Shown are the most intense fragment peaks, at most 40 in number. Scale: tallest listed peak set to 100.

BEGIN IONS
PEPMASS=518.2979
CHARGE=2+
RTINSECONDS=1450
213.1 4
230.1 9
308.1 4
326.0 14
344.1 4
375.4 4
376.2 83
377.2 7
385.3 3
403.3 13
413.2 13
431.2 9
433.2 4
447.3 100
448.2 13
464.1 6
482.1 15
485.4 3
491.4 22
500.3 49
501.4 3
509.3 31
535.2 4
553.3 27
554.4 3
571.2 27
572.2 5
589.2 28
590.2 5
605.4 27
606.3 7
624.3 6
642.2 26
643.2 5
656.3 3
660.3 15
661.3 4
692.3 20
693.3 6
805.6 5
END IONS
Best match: ETLSSAAK(tmt) [99%]
PTMs: a TMT 6/10/11-plex tag on K8
Chemical formula: C41[13C]4H79N10[15N]O16
Share of listed intensity explained: 81%
Taxon: Homo sapiens
Order not shown by the fragments: E1-L3, S5-A6
Assignments: b2-H2O (213.1); b3-H2O (326.0); b3 (344.1); y1 (376.2); y1 isotope (377.2); y6++ or a4 (403.3); b4-H2O (413.2); b4 (431.2); y2 (447.3); y2 isotope (448.2); y3-H2O (500.3); y3-H2O isotope (501.4); precursor-H2O++ (509.3); b6-H2O (571.2); b6-H2O isotope (572.2); b6 (589.2); b6 isotope (590.2); y4 (605.4); y4 isotope (606.3); b7-H2O (642.2); b7-H2O isotope (643.2); b7 (660.3); b7 isotope (661.3); y5 (692.3); y5 isotope (693.3)

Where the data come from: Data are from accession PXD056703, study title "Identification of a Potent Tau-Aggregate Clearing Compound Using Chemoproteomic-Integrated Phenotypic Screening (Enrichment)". The sample was taken from Homo sapiens. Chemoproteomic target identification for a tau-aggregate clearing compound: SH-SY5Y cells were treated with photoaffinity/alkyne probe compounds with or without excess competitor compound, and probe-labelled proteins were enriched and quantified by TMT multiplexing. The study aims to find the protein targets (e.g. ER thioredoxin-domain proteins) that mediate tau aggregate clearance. Sample conditions: strain: SH-SY5Y; material: cell lysate; extract: streptavidin enrichment of probe-labelled proteins. Digestion: trypsin. Acquisition: CID on Orbitrap Fusion Lumos. The fragment scans are low resolution (about ±0.5 m/z).